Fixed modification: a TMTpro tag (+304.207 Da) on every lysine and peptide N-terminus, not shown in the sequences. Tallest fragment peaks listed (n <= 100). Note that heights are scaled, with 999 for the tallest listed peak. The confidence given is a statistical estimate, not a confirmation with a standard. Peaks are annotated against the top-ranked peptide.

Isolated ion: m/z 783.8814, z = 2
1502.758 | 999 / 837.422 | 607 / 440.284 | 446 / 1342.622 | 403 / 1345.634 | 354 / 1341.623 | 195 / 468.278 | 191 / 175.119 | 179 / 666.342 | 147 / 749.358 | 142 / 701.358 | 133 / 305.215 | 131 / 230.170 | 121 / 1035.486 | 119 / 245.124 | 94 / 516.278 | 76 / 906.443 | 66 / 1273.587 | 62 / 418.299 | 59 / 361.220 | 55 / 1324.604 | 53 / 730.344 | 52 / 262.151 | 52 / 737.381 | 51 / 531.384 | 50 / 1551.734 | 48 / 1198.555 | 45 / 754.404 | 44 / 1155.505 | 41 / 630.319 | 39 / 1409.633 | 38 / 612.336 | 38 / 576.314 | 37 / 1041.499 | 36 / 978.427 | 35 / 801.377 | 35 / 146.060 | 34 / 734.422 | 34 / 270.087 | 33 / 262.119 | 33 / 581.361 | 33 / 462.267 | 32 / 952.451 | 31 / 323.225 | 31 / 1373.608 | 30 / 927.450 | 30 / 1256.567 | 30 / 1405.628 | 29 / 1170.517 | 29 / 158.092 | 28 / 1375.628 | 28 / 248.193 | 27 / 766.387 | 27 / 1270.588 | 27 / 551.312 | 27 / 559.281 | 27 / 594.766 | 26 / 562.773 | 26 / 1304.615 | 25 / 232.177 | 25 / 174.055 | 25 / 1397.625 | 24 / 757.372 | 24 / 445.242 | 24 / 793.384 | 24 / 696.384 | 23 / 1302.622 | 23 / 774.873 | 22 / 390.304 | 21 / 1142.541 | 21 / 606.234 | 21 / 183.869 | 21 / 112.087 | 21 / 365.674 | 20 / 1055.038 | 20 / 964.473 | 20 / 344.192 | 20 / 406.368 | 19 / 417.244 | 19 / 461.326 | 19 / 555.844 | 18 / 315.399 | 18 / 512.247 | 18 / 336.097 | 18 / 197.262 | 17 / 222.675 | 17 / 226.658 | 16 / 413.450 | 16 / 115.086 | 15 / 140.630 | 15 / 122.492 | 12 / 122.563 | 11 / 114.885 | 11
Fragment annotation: 837.422 is y7 | 440.284 is a1 | 468.278 is b1 | 175.119 is y1 | 666.342 is b3-CH4SO | 749.358 is y6-NH3 | 305.215 is whole tag | 1035.486 is y9-CH4SO | 245.124 is y2-NH3 | 361.220 is y3 | 730.344 is b3 | 262.151 is y2 | 737.381 is b4-CH4SO | 576.314 is y5 | 1041.499 is b6-CH4SO | 801.377 is b4 | 462.267 is y4 | 952.451 is y8 | 927.450 is b5-CH4SO | 158.092 is y1-NH3 | 1375.628 is b9-NH3 | 766.387 is y6 | 551.312 is b2-CH4SO | 559.281 is y5-NH3 | 445.242 is y4-NH3 | 774.873 is precursor-H2O++ | 1142.541 is b7-CH4SO | 112.087 is imm(R-NH3) | 344.192 is y3-NH3
Sequence: YM(+15.99)DAW(+3.99)NTVSR, 90%
Formula: C61[13C]7H104N16[15N]2O22S; Calculated mass: 1565.7469 Da; Error: +0.9 ppm; Explained intensity: 41%; Backbone bonds with an ion: 9 of 9; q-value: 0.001; Protein match: Mitochondrial import inner membrane translocase subunit Tim13 (Timm13, P62075); Taxon: Mus musculus; Precursor neutral mass: 1565.748 Da; Order not fixed by the main ion series: none

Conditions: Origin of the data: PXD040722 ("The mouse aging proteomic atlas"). organism=Mus musculus. Experimental condition: strain: C57BL/6J; genotype: wild type; mixed in run: ages 6, 15, 24 and 30 months. Digested with trypsin. Note that the instrument was Orbitrap Fusion Lumos.